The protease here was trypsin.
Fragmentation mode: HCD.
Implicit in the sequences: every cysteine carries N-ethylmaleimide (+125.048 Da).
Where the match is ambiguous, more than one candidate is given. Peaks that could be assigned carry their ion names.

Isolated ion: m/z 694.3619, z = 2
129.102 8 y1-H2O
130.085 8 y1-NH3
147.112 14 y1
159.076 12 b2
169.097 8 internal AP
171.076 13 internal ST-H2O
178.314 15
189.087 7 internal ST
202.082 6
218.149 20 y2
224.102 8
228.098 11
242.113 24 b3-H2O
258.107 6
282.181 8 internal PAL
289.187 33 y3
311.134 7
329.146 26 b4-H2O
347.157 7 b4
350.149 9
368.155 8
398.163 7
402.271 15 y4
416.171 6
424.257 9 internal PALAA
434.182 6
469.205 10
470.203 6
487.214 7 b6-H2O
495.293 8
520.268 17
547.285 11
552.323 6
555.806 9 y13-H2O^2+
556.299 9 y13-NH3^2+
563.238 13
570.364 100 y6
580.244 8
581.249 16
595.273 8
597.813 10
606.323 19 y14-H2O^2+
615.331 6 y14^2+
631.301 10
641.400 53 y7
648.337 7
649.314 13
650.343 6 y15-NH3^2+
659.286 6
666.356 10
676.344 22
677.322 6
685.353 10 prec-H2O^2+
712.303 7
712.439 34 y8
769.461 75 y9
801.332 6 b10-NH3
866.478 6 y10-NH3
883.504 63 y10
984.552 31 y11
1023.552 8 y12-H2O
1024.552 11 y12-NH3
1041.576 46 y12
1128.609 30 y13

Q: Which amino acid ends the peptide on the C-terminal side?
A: K (lysine).

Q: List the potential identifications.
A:
  ASTSGTNGAAPALAAK (prob. 0.99)

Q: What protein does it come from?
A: DNA polymerase epsilon subunit D (AAT19DRAFT_12067, A0A2T0AF65, Rhodotorula toruloides), residues 176 to 191 (shared; other genes: 1).

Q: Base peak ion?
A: Assignment for m/z 570.364: y6, i.e. the last 6 residues (PALAAK), charge 1+.